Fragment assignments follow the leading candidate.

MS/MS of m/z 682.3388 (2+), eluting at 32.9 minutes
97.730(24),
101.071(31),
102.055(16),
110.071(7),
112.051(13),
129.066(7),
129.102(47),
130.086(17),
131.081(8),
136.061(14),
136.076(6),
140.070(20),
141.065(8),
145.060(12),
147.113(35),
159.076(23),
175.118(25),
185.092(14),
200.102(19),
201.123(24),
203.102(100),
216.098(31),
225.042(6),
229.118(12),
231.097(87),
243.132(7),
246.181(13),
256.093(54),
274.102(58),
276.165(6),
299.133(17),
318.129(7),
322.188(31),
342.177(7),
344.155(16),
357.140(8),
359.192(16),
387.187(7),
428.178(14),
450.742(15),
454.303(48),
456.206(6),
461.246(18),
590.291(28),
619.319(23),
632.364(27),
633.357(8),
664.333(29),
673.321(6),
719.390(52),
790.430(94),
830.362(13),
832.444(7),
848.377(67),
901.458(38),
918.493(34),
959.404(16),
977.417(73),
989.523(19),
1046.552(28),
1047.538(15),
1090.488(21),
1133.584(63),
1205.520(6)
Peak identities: 147.113 [y1 +K], 246.181 [y2 +V], 632.364 [y6], 719.390 [y7 +S], 790.430 [y8 +A], 918.493 [y9 +Q], 989.523 [y10 +A], 1046.552 [y11 +G], 1133.584 [y12 +S], 231.097 [b2 +TE], 318.129 [b3 +S], 129.102 [y1-H2O], 130.086 [y1-NH3], 901.458 [y9-NH3], 450.742 [y9-H2O²⁺], 357.140 [b4-H2O], 428.178 [b5-H2O], 203.102 [a2], 129.066 [internal GA], 131.081 [internal AS-CO], 141.065 [internal AS-H2O], 145.060 [internal SG], 159.076 [internal AS], 200.102 [internal AQ], 216.098 [internal SGA], 243.132 [internal EL], 256.093 [internal ESG-H2O], 274.102 [internal ESG], 344.155 [internal SGAQ], 387.187 [internal GSEL], 101.071 [immonium Q], 102.055 [immonium E]
Top hit: TESGAQASGSELVK
Match confidence: confident
Alternative assignments: n/a
Modified residues: none | Theoretical neutral mass: 1362.6627 Da | Explained intensity: 61% | Backbone bonds with an ion: 9 of 13 | Organism: Mus musculus | Observed mass: 1362.663 Da

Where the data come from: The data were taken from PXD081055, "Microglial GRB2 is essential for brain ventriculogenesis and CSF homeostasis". Species sampled: Mus musculus. Sample conditions: material: whole brain; genotype: wild type (Grb2 fl/fl control). The protease here was trypsin. MS instrument: Q Exactive Plus | fragmentation: HCD.